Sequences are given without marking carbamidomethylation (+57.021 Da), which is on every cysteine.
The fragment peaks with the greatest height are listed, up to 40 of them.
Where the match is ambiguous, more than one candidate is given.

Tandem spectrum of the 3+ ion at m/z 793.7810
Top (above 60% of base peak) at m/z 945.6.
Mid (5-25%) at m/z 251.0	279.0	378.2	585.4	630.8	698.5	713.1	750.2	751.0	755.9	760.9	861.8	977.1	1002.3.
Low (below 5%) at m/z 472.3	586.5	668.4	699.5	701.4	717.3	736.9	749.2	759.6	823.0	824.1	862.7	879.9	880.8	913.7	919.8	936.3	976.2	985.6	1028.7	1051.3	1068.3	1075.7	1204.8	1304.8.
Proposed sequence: DYVIPMTKKVEVDYLLARLL (99%)
Monoisotopic mass: 2378.3283 Da | Mass error: -3.0 ppm | Protein's organism: Schizosaccharomyces pombe | Neutral mass: 2378.321 Da
Marked peaks:
ion	m/z
a2	251.0
b2	279.0
b3	378.2
y4	472.3
y5	585.4
y5 isotope	586.5
y6	698.5
y6 isotope	699.5
b13-H2O 2+	751.0
y7	861.8
y7 isotope	862.7
y18 2+	1051.3
b18 2+	1068.3
y9	1075.7
y10	1204.8
b11	1304.8

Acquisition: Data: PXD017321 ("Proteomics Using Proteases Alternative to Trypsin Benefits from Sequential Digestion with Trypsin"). The origin of the sample is Schizosaccharomyces pombe OY26. Experimental condition: strain: oy26; material: whole cell lysate; extract: in-gel digest with AspN. The enzyme used for digestion was Asp-N. Fragment spectra were generated by CID and measured on LTQ Orbitrap Elite. Low-resolution MS/MS; allow 0.5 m/z on fragment masses.